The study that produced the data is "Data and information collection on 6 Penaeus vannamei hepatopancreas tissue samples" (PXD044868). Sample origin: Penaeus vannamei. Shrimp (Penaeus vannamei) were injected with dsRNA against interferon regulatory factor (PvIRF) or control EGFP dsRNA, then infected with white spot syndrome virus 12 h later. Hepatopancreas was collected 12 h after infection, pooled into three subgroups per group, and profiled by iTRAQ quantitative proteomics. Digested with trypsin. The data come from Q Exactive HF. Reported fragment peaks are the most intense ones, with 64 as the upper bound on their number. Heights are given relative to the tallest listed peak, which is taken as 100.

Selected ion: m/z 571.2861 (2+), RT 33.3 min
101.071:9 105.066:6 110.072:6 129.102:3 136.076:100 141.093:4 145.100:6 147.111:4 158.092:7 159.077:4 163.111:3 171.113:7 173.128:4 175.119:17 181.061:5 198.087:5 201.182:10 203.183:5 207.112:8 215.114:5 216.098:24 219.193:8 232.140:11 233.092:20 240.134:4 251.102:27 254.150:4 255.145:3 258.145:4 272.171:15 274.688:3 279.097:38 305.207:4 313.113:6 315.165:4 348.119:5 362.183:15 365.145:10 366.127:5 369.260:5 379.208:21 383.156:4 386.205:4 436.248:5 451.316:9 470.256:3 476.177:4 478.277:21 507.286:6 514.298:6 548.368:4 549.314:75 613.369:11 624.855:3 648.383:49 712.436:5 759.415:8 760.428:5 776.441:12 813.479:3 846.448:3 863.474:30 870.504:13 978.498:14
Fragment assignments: 101.071 Imm-Q, 136.076 Imm-Y, 158.092 y1-NH3+, 171.113 int(VA), 175.119 y1+, 198.087 int(SQ-H2O), 215.114 y2-NH3+, 216.098 int(SQ), 232.140 y2+, 251.102 a2+, 279.097 b2+, 315.165 int(SQV), 348.119 b3-H2O+, 362.183 y3-NH3+, 366.127 b3+, 379.208 y3+, 386.205 int(SQVA), 476.177 b4-H2O+, 478.277 y4+, 549.314 y5+, 648.383 y6+, 759.415 y7-NH3+, 776.441 y7+, 846.448 y8-NH3+, 863.474 y8+, 978.498 y9+
Possible peptides:
  YDSQVAVFGR [secure]
Modifications: none; Calculated monoisotopic mass: 1140.5564 Da; Precursor error: +1.1 ppm; Matched intensity: 69%; Protein match: E1 ubiquitin-activating enzyme (C7M84_022108, A0A423U7J2); Location: 409-418; Measured neutral mass: 1140.558 Da; Stretches of unproven order: none